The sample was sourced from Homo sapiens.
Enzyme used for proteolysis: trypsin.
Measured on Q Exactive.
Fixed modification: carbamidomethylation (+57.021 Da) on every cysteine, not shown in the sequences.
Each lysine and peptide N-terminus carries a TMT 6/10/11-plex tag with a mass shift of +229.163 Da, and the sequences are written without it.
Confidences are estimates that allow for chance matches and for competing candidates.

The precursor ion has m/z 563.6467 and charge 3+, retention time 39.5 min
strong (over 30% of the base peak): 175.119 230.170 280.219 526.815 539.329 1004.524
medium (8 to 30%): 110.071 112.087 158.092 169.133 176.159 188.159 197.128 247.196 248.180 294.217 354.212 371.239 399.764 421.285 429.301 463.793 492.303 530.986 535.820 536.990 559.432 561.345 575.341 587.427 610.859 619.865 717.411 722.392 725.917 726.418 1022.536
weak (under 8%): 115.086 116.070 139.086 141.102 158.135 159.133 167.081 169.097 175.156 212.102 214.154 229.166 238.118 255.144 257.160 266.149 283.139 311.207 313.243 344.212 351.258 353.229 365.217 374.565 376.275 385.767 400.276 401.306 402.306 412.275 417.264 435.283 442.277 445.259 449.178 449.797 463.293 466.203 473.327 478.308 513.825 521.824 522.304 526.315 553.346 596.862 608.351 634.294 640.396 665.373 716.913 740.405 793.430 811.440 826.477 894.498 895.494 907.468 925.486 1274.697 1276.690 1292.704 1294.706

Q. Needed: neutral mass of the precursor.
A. It is 1687.918 Da, since (m/z − 1.00728) × 3 gives that value.

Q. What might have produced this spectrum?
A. KPNAGGS[Phospho]PAPVR
ID confidence: firm
Alternatives: none close

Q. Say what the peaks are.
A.
tag ion 230.170
y5 539.329
y1 175.119
b7-H3PO4++ 526.815
y11-H3PO4 1004.524
y3-NH3 354.212
y3 371.239
b1++ 294.217
b1 587.427
b8-H3PO4++ 575.341
b9-H3PO4++ 610.859
b5++ 463.793
b3++ 399.764
b6++ 492.303
y8-H3PO4 722.392
p-H3PO4+++ 530.986
y1-NH3 158.092
a1 559.432
immonium R-NH3 112.087
y2-NH3 257.160
b4++ 435.283
y9-H3PO4 793.430
y10-H3PO4 907.468
int PNA 283.139
y4 442.277
y7-H3PO4 665.373
y5-NH3 522.304
int PAP 266.149
y3-H2O 353.229
int PAPV 365.217
y6-H3PO4 608.351